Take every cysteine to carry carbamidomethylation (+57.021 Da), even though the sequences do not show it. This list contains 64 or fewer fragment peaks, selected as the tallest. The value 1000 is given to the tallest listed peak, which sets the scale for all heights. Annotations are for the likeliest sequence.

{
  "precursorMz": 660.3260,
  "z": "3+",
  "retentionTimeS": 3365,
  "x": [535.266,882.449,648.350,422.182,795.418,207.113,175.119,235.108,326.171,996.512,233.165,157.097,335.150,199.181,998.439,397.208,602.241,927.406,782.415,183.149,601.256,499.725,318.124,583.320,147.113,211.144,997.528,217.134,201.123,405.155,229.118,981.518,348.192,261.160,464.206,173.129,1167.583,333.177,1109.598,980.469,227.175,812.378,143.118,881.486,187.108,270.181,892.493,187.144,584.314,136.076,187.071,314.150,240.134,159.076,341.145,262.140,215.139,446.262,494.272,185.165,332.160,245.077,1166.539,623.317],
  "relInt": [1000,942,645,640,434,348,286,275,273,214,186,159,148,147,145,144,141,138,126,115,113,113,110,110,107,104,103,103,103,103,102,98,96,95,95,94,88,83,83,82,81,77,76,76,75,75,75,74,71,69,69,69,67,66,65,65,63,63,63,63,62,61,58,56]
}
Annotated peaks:
* 175.119 = y1+ +R
* 335.150 = y2+ +C
* 422.182 = y3+ +S
* 535.266 = y4+ +L
* 648.350 = y5+ +I
* 795.418 = y6+ +F
* 882.449 = y7+ +S
* 981.518 = y8+ +V
* 1167.583 = y10+ +DA
* 602.241 = b5+
* 812.378 = b7+ +PL
* 927.406 = b8+ +D
* 464.206 = b8++
* 998.439 = b9+ +A
* 499.725 = b9++
* 318.124 = y2-NH3+
* 405.155 = y3-NH3+
* 341.145 = b3-H2O+
* 1166.539 = b11-H2O+
* 159.076 = int DA-CO
* 173.129 = int LS-CO
* 183.149 = int PL-CO
* 187.071 = int DA
* 187.108 = int VS
* 199.181 = int IL-CO
* 201.123 = int LS
* 207.113 = int SF-CO
* 211.144 = int PL
* 227.175 = int IL
* 229.118 = int LD
* 233.165 = int FI-CO
* 235.108 = int SF
* 261.160 = int FI
* 326.171 = int PLD
* 348.192 = int SFI
* 397.208 = int PLDA
Rank 1: DDKN[Deamidated]QPLDAVSFILSCR
Confidence in the match: 0.60
Alternatives: DDKNQ[Deamidated]PLDAVSFILSCR (confidence 0.35)
From protein: Bisucaberin biosynthesis protein C (bibC, B6EP94)

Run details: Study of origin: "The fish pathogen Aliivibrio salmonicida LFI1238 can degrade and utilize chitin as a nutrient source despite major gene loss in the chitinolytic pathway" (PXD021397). The sample derives from Aliivibrio salmonicida LFI1238. Conditions of this sample: strain: LFI1238; medium: minimal medium with 1% beta-chitin as sole carbon source; time: mid-exponential phase. Proteins were digested with trypsin. Tandem mass spectra were obtained on Q Exactive by means of HCD fragmentation.